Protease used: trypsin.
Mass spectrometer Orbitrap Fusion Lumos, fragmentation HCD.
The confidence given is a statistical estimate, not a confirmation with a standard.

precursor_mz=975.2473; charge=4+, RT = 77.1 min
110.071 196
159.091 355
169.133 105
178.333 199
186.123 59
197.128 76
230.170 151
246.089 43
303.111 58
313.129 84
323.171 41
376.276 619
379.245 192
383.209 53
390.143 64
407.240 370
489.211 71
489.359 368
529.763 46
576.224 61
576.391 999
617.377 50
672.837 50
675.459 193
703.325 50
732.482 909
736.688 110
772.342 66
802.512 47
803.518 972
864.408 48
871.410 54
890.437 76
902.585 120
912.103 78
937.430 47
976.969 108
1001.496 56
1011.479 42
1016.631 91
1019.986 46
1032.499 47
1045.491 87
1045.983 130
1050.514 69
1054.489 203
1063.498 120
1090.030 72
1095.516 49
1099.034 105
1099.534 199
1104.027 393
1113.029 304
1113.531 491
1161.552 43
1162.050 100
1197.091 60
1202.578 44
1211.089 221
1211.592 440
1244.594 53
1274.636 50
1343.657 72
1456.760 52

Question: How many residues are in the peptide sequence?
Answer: Number of residues: 35.

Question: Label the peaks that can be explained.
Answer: 376.276 y1; 489.359 y2; 576.391 y3; 675.459 y4; 732.482 y5; 803.518 y6; 902.585 y7; 1016.631 y8; 407.240 b4; 617.377 b6; 1001.496 b9; 529.763 b10^2+; 1244.594 b11; 1343.657 b12; 1456.760 b13; 890.437 b16^2+; 1019.986 b19^2+; 1063.498 b20^2+; 1113.029 b21^2+; 1161.552 b22^2+; 1211.089 b23^2+; 1032.499 b29^3+; 1054.489 b20-H2O^2+; 1104.027 b21-H2O^2+; 379.245 a4; 169.133 internal VP-CO; 197.128 internal VP; 246.089 internal MN; 303.111 internal GMN; 383.209 internal PVW; 390.143 internal SGMN; 110.071 immonium H; 159.091 immonium W; 230.170 tag ion; 1113.531 b21^2+ iso1; 1162.050 b22^2+ iso1; 1211.592 b23^2+ iso1

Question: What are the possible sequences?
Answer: {"LGVHPLSC[Carbamidomethyl]HGWVLGEHGDSSVPVWSGMNVAGVSLK[TMT6plex]": "99%"}

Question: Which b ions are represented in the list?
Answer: b4, b6, b9, b10, b11, b12, b13, b16, b19, b20, b21, b22, b23 and b29.

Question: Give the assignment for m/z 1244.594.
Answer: Peak m/z 1244.594 -> b11: the first 11 residues (LGVHPLSCHGW), charge 1+.

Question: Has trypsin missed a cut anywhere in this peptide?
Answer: Missed sites: 0.